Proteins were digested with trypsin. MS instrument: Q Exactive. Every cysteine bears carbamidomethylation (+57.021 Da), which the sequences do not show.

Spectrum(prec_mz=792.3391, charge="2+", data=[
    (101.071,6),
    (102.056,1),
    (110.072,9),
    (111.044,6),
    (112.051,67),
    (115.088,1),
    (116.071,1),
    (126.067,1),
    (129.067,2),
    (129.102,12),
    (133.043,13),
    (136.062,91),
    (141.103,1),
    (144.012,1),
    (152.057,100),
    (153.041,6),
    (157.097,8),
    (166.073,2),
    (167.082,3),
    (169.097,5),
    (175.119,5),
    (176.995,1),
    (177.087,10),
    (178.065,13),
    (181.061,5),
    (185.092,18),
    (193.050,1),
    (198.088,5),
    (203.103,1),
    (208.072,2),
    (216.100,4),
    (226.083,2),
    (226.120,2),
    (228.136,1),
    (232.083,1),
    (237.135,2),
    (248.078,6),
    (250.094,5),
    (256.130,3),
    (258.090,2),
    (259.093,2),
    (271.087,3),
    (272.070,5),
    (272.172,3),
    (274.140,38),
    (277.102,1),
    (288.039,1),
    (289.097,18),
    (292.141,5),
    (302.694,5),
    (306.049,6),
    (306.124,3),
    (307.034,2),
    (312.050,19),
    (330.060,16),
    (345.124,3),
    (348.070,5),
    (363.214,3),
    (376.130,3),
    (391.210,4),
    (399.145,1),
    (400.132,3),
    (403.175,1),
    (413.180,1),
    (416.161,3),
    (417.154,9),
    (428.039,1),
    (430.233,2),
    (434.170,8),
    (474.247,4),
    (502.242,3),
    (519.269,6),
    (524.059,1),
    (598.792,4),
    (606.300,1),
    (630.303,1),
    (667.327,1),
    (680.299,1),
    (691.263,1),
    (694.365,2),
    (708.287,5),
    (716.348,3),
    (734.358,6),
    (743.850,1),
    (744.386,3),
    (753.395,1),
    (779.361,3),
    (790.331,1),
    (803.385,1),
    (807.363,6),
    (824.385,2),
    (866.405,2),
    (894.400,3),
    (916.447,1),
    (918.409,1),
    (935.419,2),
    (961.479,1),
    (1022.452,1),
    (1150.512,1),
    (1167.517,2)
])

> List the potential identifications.
- CQQPGHVQSQCPSA | 99%

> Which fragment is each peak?
101.071 is immonium Q, 110.072 is immonium H, 133.043 is a1, 177.087 is y2, 256.130 is y3-H2O, 271.087 is b2-H2O, 272.070 is b2-NH3, 274.140 is y3, 289.097 is b2, 292.141 is int(PGH), 345.124 is int(CPS), 376.130 is int(SQC), 391.210 is int(PGHV), 399.145 is b3-H2O, 400.132 is b3-NH3, 416.161 is y4-H2O, 417.154 is b3, 434.170 is y4, 519.269 is int(PGHVQ), 606.300 is int(PGHVQS), 680.299 is a6, 691.263 is b6-NH3, 708.287 is b6, 779.361 is a7, 790.331 is b7-NH3, 807.363 is b7, 935.419 is b8, 1022.452 is b9, 1150.512 is b10, 1167.517 is y11

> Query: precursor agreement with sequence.
The calculated m/z equals 792.3381; accordingly, the error equals +1.3 ppm.

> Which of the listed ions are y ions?
y2, y3, y4 and y11.